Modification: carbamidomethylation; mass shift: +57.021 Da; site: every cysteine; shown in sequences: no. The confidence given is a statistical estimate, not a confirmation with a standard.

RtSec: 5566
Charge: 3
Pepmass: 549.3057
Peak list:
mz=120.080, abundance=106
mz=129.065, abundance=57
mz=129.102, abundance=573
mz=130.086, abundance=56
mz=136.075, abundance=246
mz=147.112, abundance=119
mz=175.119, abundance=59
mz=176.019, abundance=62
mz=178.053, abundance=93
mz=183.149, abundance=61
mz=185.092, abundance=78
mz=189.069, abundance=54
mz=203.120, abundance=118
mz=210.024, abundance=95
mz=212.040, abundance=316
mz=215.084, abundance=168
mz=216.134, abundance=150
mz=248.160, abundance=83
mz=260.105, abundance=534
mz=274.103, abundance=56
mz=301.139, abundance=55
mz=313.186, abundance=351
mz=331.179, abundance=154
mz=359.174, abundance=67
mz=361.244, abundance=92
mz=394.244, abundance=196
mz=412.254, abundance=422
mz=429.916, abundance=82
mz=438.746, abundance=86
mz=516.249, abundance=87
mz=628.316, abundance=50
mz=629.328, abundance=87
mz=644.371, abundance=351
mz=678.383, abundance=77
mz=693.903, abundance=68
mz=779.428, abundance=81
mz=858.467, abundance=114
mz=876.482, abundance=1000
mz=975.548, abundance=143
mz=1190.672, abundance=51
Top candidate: AGMVPSKVPTSMVLTK
Certainty: very strong
Not ruled out: none in contention
Calculated monoisotopic mass: 1644.8943 Da; Protein: Mitochondrial antiviral-signaling protein (MAVS, Q7Z434); Observed mass: 1644.895 Da; Order not shown by the fragments: A1-G2, S6-K7, S11-V13
Annotation:
- y8, 876.482
- y1-18, 129.102
- b3, 260.105
- int VPSK, 412.254
- int PSK, 313.186
- y12^2, 644.371
- y6-17^2, 331.179
- int SK, 216.134
- y9, 975.548
- y1, 147.112
- y8-18, 858.467
- y3, 361.244
- int PTSMVL, 629.328
- int PTSMV, 516.249
- y8^2, 438.746
- y2, 248.160
- y7, 779.428
- int PS, 185.092
- y6, 678.383
- y13^2, 693.903
- b4, 359.174
- b2, 129.065
- y1-17, 130.086
- int GM, 189.069
- y11, 1190.672

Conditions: Species in the dataset: Homo sapiens and Mus musculus. For digestion, trypsin was used. Spectra were acquired on Q Exactive.